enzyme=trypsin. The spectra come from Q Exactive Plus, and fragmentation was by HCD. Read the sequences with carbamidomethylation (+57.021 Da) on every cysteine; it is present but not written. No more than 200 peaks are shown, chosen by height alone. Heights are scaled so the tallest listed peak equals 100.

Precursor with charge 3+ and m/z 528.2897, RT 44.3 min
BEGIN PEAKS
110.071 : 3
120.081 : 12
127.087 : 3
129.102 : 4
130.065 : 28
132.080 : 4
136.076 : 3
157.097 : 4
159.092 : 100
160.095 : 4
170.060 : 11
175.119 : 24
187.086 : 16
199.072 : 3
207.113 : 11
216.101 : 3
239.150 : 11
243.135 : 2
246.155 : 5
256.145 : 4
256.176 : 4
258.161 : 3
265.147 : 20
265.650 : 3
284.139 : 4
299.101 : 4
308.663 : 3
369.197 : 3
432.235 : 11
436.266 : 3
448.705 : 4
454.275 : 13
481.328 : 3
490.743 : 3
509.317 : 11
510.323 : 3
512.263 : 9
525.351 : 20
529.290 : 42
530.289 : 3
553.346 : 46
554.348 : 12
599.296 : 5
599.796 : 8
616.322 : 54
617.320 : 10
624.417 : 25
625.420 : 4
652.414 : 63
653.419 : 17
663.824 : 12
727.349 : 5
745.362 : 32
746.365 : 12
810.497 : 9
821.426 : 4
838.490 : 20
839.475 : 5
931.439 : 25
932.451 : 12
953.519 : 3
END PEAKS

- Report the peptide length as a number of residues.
  Its length is 13 residues.

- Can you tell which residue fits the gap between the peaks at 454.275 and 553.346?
  Peak-to-peak difference 99.071; matches valine (V), residue mass 99.068.

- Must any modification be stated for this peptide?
  No modification to report.

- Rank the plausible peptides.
  VRPTVVWESPWAR
Match probability: 0.99
Next best: none

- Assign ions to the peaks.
  120.081: b2-NH3^2+
159.092: imm. W
160.095: imm. W iso1
175.119: y1
239.150: b2-NH3
246.155: y2
256.145: PW-CO internal
256.176: b2
265.147: y4^2+
265.650: y4^2+ iso1
284.139: PW internal
308.663: y5^2+
432.235: y3
436.266: b4-H2O
454.275: b4
512.263: y4-NH3
525.351: a5
553.346: b5
554.348: b5 iso1
599.296: y5-NH3
616.322: y5
617.320: y5 iso1
624.417: a6
625.420: a6 iso1
652.414: b6
653.419: b6 iso1
727.349: y6-H2O
745.362: y6
746.365: y6 iso1
810.497: a7
838.490: b7
931.439: y7
932.451: y7 iso1

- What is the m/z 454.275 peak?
  m/z 454.275 corresponds to b4, i.e. the first 4 residues (VRPT), charge 1+.

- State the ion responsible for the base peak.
  m/z 159.092 is identified as imm. W, representing the immonium ion of tryptophan.

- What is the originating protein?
  Poly(3-hydroxyalkanoate) depolymerase (CCNA_00250, A0A0H3C4T8), residues 76 to 88.

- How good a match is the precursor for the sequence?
  Theory gives m/z 528.2878; the error is then +3.6 ppm.